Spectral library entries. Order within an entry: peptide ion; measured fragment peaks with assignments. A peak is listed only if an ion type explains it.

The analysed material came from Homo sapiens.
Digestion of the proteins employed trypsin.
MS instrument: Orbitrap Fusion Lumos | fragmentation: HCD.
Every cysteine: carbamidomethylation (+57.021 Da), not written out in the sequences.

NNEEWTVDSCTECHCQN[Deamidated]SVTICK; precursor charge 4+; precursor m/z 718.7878
129.10 17 y1-H2O
133.04 27 imm C(cam)
147.11 18 y1
159.09 19 imm W
173.13 18 int TV-CO
201.12 12 int TV
212.07 16 b2-NH3
215.10 15 int VD
229.09 28 b2
289.13 13 y2-H2O
307.14 100 y2
316.15 9 int TVD
341.11 15 b3-NH3
358.14 28 b3
373.14 13 int NEE
420.23 23 y3
470.15 15 b4-NH3
487.18 39 b4
521.28 39 y4
620.35 14 y5
624.28 13 y10²⁺
673.26 18 b5
704.29 15 y11²⁺
707.38 34 y6
756.30 25 b6-H2O
760.30 9 y12-NH3²⁺
768.82 13 y12²⁺
774.31 26 b6
819.34 44 y13²⁺
822.40 33 y7
899.35 20 y14²⁺
933.44 9 y8-NH3
942.87 26 y15²⁺
991.38 13 y16-H2O²⁺
1000.38 43 y16²⁺
1110.50 19 y9
Confidence in the match: 0.98